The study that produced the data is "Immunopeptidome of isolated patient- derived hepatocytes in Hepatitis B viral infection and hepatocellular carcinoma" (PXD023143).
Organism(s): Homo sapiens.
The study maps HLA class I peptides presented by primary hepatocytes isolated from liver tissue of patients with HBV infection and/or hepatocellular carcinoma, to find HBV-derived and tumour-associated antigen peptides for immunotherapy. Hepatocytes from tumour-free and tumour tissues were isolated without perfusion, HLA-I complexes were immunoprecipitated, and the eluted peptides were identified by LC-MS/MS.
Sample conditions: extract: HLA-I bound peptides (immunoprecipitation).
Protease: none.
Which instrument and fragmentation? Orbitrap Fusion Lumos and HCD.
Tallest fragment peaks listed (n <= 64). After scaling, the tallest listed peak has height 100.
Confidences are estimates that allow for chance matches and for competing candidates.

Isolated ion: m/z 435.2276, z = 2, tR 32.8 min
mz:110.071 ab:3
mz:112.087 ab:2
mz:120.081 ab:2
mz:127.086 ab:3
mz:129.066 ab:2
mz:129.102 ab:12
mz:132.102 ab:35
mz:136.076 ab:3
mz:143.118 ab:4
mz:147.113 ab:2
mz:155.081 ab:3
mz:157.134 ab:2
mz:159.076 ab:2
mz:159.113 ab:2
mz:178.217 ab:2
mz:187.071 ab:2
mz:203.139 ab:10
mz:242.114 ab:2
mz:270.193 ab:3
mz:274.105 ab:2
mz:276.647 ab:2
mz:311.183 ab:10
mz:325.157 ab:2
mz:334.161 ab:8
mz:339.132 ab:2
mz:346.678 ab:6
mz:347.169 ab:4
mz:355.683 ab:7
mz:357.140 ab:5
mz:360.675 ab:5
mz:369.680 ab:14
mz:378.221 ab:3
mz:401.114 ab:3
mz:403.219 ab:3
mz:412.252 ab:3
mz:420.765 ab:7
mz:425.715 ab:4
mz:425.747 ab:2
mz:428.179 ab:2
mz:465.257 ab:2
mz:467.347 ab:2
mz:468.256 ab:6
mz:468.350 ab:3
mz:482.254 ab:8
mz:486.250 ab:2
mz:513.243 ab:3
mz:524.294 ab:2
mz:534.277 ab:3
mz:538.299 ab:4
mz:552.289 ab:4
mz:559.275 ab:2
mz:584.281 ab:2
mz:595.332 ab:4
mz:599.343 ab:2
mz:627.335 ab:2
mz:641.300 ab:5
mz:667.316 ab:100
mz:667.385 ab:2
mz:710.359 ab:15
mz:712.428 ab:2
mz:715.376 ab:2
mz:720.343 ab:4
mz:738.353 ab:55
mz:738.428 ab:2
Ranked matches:
1) GPRPGSDAL (99%)
Formula: C36H60N12O13
Theoretical neutral mass: 868.4403 Da
Precursor error: +0.4 ppm
Share of listed intensity explained: 70%
Cleavages seen: 6 of 8
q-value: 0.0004
Neutral mass: 868.441 Da
Stretches of unproven order: G1-P2, P4-G5
Assigned peaks:
  132.102 y1 +L
  203.139 y2 +A
  559.275 y6
  715.376 y7 +R
  155.081 b2 +GP
  311.183 b3 +R
  465.257 b5 +PG
  552.289 b6 +S
  276.647 b6^2
  667.316 b7 +D
  334.161 b7^2
  738.353 b8 +A
  369.680 b8^2
  534.277 b6-H2O
  325.157 b7-H2O^2
  720.343 b8-H2O
  360.675 b8-H2O^2
  127.086 a2
  524.294 a6
  710.359 a8
  159.076 int(DA-CO)
  187.071 int(DA)
  242.114 int(PGS)
  274.105 int(SDA)
  357.140 int(PGSD)
  428.179 int(PGSDA)
  112.087 imm R-NH3